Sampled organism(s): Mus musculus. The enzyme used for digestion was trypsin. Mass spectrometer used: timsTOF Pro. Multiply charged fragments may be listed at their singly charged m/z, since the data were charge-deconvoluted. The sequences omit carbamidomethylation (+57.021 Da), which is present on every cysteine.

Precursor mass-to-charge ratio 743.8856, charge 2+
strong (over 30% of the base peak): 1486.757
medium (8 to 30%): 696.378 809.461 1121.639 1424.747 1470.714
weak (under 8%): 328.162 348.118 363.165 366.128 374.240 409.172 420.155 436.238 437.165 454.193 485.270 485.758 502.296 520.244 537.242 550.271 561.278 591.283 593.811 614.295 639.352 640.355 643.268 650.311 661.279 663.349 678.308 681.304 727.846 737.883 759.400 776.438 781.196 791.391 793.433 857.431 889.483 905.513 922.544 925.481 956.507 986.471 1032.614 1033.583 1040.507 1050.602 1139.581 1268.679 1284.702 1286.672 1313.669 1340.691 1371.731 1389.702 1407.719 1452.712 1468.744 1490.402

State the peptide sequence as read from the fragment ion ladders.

The neutral mass calculated from the precursor m/z 743.8856 and charge 2+ is 1485.757 Da.

y ladder (C-terminus first), start = water + proton (19.018):
y ion 374.240: +355.222 = a gap of unknown composition
y ion 502.296: +128.056 = Q
y ion 639.352: +137.056 = H
y ion 696.378: +57.026 = G
y ion 809.461: +113.083 = L/I
y ion 922.544: +113.083 = L/I
y ion 1050.602: +128.058 = Q
y ion 1121.639: +71.037 = A
y ion 1284.702: +163.063 = Y
y ion 1371.731: +87.029 = S
Delta mass, final y ion to intact peptide (MH+): 115.03 = D

b ladder from the N-terminus, baseline proton = 1.007:
b ion 366.128: +365.121 = a gap of unknown composition
b ion 437.165: +71.037 = A
b ion 678.308: +241.143 = a gap (could be L/I + Q, in either order)
b ion 791.391: +113.083 = L/I

Result: DSYAQLLGHQ<gap 355.222>, incomplete where a mass is shown. Any L could be I.

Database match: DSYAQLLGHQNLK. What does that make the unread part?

355.222: NLK, 355.222 by calculation
The peptide's calculated mass is 1485.758 Da.

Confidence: confident, 99%
What each peak is: 348.118 -> b3-18 | 363.165 -> int YAQ | 366.128 -> b3 | 374.240 -> y3 | 409.172 -> a4 | 437.165 -> b4 | 485.270 -> y4-17 | 502.296 -> y4 | 614.295 -> b11^2 | 639.352 -> y5 | 650.311 -> a6 | 661.279 -> b6-17 | 678.308 -> b6 | 696.378 -> y6 | 791.391 -> b7 | 809.461 -> y7 | 905.513 -> y8-17 | 922.544 -> y8 | 1033.583 -> y9-17 | 1050.602 -> y9 | 1121.639 -> y10 | 1284.702 -> y11 | 1371.731 -> y12 | 1486.757 -> precursor